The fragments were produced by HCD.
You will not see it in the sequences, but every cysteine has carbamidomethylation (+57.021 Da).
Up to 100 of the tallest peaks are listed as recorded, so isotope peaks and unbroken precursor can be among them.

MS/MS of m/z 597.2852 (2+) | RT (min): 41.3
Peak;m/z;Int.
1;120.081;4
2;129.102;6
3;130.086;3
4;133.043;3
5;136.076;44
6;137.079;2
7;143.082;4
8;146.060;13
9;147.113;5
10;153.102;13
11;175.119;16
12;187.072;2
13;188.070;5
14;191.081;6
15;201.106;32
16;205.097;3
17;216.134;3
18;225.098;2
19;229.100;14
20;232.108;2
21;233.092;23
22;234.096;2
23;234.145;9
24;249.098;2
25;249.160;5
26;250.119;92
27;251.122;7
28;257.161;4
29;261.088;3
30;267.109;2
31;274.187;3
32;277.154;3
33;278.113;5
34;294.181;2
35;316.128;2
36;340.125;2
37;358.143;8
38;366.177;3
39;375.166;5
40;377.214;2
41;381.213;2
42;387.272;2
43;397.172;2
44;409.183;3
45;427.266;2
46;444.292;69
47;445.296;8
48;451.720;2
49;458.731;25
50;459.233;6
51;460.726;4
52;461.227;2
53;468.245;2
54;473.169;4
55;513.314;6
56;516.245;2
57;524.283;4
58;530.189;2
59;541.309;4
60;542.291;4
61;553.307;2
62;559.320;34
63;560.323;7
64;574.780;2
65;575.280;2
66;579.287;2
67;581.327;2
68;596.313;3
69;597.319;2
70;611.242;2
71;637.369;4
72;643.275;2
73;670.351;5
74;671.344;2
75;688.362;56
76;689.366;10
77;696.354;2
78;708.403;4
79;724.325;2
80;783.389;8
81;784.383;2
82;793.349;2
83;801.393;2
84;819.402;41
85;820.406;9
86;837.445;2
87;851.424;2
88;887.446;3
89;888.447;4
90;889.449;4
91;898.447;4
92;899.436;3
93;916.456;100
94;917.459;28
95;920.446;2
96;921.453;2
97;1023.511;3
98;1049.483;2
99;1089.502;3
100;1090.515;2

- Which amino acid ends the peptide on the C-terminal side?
  R = arginine.

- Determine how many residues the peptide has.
  Residue count: 10.

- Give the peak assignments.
  916.46 = y8, 250.12 = a2, 444.29 = y4, 688.36 = y6, 136.08 = Y immonium, 819.40 = y7, 559.32 = y5, 201.11 = int. PM-CO, 917.46 = y8 isotope, 458.73 = y8^2, 175.12 = y1, 229.10 = int. PM, 689.37 = y6 isotope, 820.41 = y7 isotope, 358.14 = b3-NH3, 445.30 = y4 isotope, 251.12 = a2 isotope, 560.32 = y5 isotope, 459.23 = y8^2 isotope, 278.11 = b2, 375.17 = b3, 670.35 = y6-H2O, 257.16 = y2-NH3, 473.17 = int. PMEN[+0.9840], 898.45 = y8-H2O, 542.29 = y5-NH3, 899.44 = y8-NH3, 261.09 = b2-NH3, 274.19 = y2, 387.27 = y3, 643.28 = int. PMEN[+0.9840]GI, 801.39 = y7-H2O, 137.08 = Y immonium isotope, 530.19 = int. PMEN[+0.9840]G, 427.27 = y4-NH3

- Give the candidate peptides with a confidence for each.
  NYPMEN[+0.9840]GIVR
Estimated probability: 99%

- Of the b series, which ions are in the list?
  b2 and b3.

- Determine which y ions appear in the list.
  y1, y2, y3, y4, y5, y6, y7 and y8.